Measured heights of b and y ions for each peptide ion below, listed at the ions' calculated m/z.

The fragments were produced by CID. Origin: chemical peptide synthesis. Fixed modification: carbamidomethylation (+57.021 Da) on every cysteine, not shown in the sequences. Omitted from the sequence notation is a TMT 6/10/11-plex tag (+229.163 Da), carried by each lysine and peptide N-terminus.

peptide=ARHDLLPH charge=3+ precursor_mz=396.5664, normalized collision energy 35
156.077 14 y1
229.158 3 b2++
253.130 14 y2
297.687 6 b3++
355.201 38 b4++
366.214 8 y3
411.743 28 b5++
457.308 5 b2
468.285 100 b6++
479.298 5 y4
516.811 51 b7++
594.325 3 y5
935.562 1 b6

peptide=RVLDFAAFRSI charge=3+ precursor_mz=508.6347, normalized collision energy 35
193.639 1 b1++
243.174 2 b2++
299.716 2 b3++
357.229 100 b4++
430.763 4 b5++
466.282 5 b6++
501.800 3 b7++
522.303 3 y4
575.335 3 b8++
593.341 7 y5
664.378 6 y6
811.446 31 y7

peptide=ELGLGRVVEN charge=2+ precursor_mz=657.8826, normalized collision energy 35
359.213 17 b1
428.266 20 b6++
472.297 10 b2
477.800 9 b7++
527.335 12 b8++
529.318 8 b3
591.856 100 b9++
642.402 8 b4
673.363 4 y6
699.424 3 b5
786.447 2 y7
843.468 11 y8
855.525 1 b6
954.593 1 b7
956.552 14 y9
1053.662 2 b8
1182.704 1 b9

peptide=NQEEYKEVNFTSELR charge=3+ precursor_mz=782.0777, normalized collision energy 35
288.203 23 y2
344.213 5 b1
376.701 4 y6++
472.272 4 b2
504.278 2 y4
547.777 3 y9++
601.314 9 b3
605.325 4 y5
625.843 13 b6++
690.364 32 b7++
726.406 8 y10++
730.357 18 b4
739.898 18 b8++
752.394 5 y6
796.920 18 b9++
807.938 23 y11++
866.437 11 y7
870.454 10 b10++
872.459 14 y12++
893.420 3 b5
920.978 11 b11++
936.981 6 y13++
964.494 9 b12++
965.505 9 y8
1001.010 12 y14++
1029.015 100 b13++
1085.557 21 b14++
1094.548 79 y9

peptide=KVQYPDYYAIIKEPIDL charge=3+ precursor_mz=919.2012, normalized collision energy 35
343.752 2 b2++
407.781 11 b3++
457.266 9 y4
489.313 15 b4++
528.829 2 y7++
537.839 2 b5++
585.371 1 y8++
586.308 6 y5
587.428 6 b1
595.353 100 b6++
676.884 24 b7++
686.497 3 b2
758.416 41 b8++
793.935 87 b9++
814.555 8 b3
850.477 48 b10++
907.019 4 b11++
943.566 40 y6
977.618 12 b4
1035.553 1 y15++
1056.650 42 y7
1085.648 61 b12++
1150.169 88 b13++
1169.734 19 y8
1189.698 4 b6
1240.771 14 y9
1255.237 1 b15++
1352.761 2 b7
1403.835 5 y10
1515.825 2 b8
1566.898 8 y11
1586.862 3 b9
1681.925 2 y12
1699.946 2 b10
1778.978 3 y13
1813.030 1 b11

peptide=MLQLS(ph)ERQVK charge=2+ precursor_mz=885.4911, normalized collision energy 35
361.211 9 b1
376.276 46 y1
444.777 5 y5++
474.295 19 b2
475.344 9 y2
528.276 2 y6++
584.818 5 y7++
602.353 41 b3
603.403 26 y3
648.847 14 y8++
697.857 26 b9++
705.389 11 y9++
715.437 62 b4
759.504 100 y4
888.546 12 y5
1011.478 22 b6
1055.545 17 y6
1167.579 12 b7
1168.629 10 y7
1295.638 11 b8
1296.687 28 y8
1394.706 38 b9
1409.771 4 y9

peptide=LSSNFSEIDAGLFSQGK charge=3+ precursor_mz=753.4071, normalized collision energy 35
343.254 2 b1
376.276 24 y1
398.232 4 y5++
433.297 100 y2
454.774 4 y6++
517.318 2 b3
518.803 4 y8++
561.356 43 y3
576.317 6 y9++
631.361 11 b4
632.859 6 y10++
648.388 74 y4
697.380 2 y11++
778.430 22 b5
795.456 48 y5
865.462 4 b6
908.540 4 y6
914.968 2 y15++
965.562 9 y7
994.504 15 b7
1036.599 2 y8
1107.588 17 b8
1151.626 4 y9
1222.615 7 b9
1293.652 9 b10
1350.674 13 b11
1463.758 9 b12

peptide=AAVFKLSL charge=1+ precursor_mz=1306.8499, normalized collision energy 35
372.244 2 b2
471.313 7 b3
618.381 10 b4
689.476 10 y4
836.544 20 y5
935.613 11 y6
975.639 100 b5
1006.650 16 y7
1088.723 97 b6
1175.755 47 b7

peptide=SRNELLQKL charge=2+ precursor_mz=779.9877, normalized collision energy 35
317.202 3 b1
415.240 2 b5++
471.782 2 b6++
473.303 9 b2
489.360 20 y2
535.811 2 b7++
587.346 11 b3
617.418 19 y3
621.890 7 y8++
714.440 100 b8++
716.389 34 b4
730.502 20 y4
829.473 9 b5
843.586 40 y5
942.557 15 b6
972.629 9 y6
1070.616 22 b7
1086.672 20 y7
1242.773 2 y8

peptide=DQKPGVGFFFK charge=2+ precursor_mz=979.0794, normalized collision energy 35
345.197 7 b1
376.276 16 y1
473.256 4 b2
487.289 1 y6++
523.344 12 y2
570.843 2 b7++
644.377 4 b8++
670.413 13 y3
717.911 8 b9++
742.955 6 y9++
791.445 7 b10++
806.984 63 y10++
817.481 5 y4
830.514 50 b3
874.502 26 y5
927.566 6 b4
984.588 3 b5
1030.592 5 y7
1083.656 14 b6
1127.645 100 y8
1140.678 5 b7
1287.746 7 b8
1434.815 7 b9
1484.903 3 y9
1581.883 8 b10
1612.962 5 y10

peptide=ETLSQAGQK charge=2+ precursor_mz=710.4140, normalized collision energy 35
316.700 1 y4++
359.213 39 b1
376.276 42 y1
460.260 41 b2
480.787 2 y7++
504.334 18 y2
531.311 1 y8++
561.356 75 y3
573.345 52 b3
632.393 100 y4
660.377 45 b4
760.451 32 y5
788.435 51 b5
847.484 83 y6
859.472 47 b6
916.494 21 b7
960.568 33 y7
1044.552 34 b8
1061.615 56 y8

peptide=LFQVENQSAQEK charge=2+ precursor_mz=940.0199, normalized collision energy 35
343.254 34 b1
376.276 46 y1
490.323 43 b2
505.318 28 y2
581.799 2 y8++
618.381 100 b3
631.333 1 y9++
633.377 31 y3
704.414 39 y4
717.450 57 b4
768.896 2 y11++
791.446 64 y5
846.492 83 b5
919.505 23 y6
960.535 29 b6
1033.548 77 y7
1088.594 42 b7
1162.590 85 y8
1175.626 21 b8
1246.663 17 b9
1261.659 56 y9
1374.721 19 b10
1389.717 21 y10
1503.764 32 b11
1536.786 44 y11

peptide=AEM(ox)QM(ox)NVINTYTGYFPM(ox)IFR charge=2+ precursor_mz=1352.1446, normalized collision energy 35
430.250 11 b2
679.360 44 y5
705.344 11 b4
826.428 33 y6
966.422 11 b6
1046.513 22 y8
1065.491 33 b7
1147.560 44 y9
1178.575 22 b8
1292.618 33 b9
1310.624 100 y10
1393.665 11 b10
1411.672 22 y11
1525.714 44 y12
1638.798 33 y13
1877.861 22 b14

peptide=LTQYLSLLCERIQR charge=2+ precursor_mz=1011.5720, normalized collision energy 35
343.254 25 b1
416.262 43 y3
444.302 14 b2
544.306 7 y8++
572.363 100 y4
701.405 11 y5
725.895 14 y11++
735.424 64 b4
789.925 18 y12++
803.945 18 b11++
840.448 21 y13++
848.508 68 b5
860.487 18 b12++
861.436 14 y6
924.516 54 b13++
935.540 61 b6
974.520 18 y7
1048.624 43 b7
1087.604 11 y8
1161.708 64 b8
1174.636 18 y9
1287.720 14 y10
1321.739 21 b9
1450.783 93 y11
1578.842 11 y12
1606.882 21 b11
1679.890 14 y13
1719.967 11 b12
1848.025 71 b13